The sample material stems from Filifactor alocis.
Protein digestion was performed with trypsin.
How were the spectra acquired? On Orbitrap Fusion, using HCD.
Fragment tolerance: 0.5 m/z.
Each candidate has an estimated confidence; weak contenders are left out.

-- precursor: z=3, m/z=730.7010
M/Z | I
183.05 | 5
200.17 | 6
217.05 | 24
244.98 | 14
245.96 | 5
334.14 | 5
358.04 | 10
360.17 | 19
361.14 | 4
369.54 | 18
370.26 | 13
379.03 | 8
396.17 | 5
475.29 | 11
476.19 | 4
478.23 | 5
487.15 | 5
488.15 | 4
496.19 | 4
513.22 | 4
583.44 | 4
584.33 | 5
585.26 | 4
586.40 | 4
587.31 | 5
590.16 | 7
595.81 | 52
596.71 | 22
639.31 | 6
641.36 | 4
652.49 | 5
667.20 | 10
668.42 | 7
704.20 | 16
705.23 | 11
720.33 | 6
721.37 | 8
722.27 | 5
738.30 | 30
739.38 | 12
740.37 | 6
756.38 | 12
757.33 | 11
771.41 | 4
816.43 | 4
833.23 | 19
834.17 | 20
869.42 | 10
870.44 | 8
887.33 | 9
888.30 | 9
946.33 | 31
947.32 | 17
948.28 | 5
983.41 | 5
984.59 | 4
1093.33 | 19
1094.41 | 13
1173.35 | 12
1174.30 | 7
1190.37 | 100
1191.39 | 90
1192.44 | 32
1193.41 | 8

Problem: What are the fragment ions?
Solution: 1190.37 is y10; 1191.39 is y10 M+1; 595.81 is y10++; 946.33 is y8; 738.30 is b8-H2O; 360.17 is y3; 833.23 is y7; 1093.33 is y9; 947.32 is y8 M+1; 704.20 is y6; 1094.41 is y9 M+1; 739.38 is b8-H2O M+1; 756.38 is b8; 475.29 is y4; 667.20 is b7-H2O; 869.42 is b9-H2O; 887.33 is b9; 590.16 is y5; 983.41 is b10-NH3; 652.49 is y11++; 584.33 is b6; 396.17 is b4-H2O; 513.22 is b5; 496.19 is b5-NH3; 361.14 is y3 M+1; 476.19 is y4 M+1

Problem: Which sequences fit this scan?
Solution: QVVSVATAMIPFLENDDANR
Reliability: 0.99
Runners-up: none found

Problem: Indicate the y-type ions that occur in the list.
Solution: y3, y4, y5, y6, y7, y8, y9, y10 and y11.

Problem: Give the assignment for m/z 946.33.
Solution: The signal at m/z 946.33 is annotated y8: the last 8 residues (LENDDANR), charge 1+.

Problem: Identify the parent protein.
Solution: DNA-directed RNA polymerase subunit beta (rpoB, E8RK56), residues 646 to 665.